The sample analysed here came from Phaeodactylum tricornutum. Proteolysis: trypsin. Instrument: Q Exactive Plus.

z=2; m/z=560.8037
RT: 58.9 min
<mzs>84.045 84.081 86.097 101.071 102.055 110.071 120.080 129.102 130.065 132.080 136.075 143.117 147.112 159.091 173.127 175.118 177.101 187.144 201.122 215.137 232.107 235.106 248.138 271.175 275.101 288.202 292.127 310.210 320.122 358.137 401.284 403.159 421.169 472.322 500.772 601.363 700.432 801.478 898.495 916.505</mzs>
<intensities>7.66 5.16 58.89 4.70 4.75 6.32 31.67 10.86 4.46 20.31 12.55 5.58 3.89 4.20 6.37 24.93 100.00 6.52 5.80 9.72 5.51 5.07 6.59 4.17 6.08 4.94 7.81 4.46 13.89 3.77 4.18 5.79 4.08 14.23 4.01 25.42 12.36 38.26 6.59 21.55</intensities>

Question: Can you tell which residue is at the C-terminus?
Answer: The residue is arginine (R).

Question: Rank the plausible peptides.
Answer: (+57.02)-FDTVEAILR (85%)

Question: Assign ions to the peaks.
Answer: 84.045 is imm E-H2O | 86.097 is imm L/I | 102.055 is imm E | 120.080 is imm F | 173.127 is int(TV-CO) | 175.118 is y1 | 177.101 is a1 | 201.122 is int(TV) | 271.175 is y2-NH3 | 288.202 is y2 | 292.127 is a2 | 320.122 is b2 | 401.284 is y3 | 403.159 is b3-H2O | 421.169 is b3 | 472.322 is y4 | 601.363 is y5 | 700.432 is y6 | 801.478 is y7 | 898.495 is y8-H2O | 916.505 is y8

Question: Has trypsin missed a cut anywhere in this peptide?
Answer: No missed cleavages.

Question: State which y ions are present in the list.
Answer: y1, y2, y3, y4, y5, y6, y7 and y8.

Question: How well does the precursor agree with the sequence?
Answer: The computed m/z is 560.8035; the error is therefore +0.4 ppm.

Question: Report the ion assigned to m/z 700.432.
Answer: That's y6 at m/z 700.432, in other words the last 6 residues (VEAILR), charge 1+.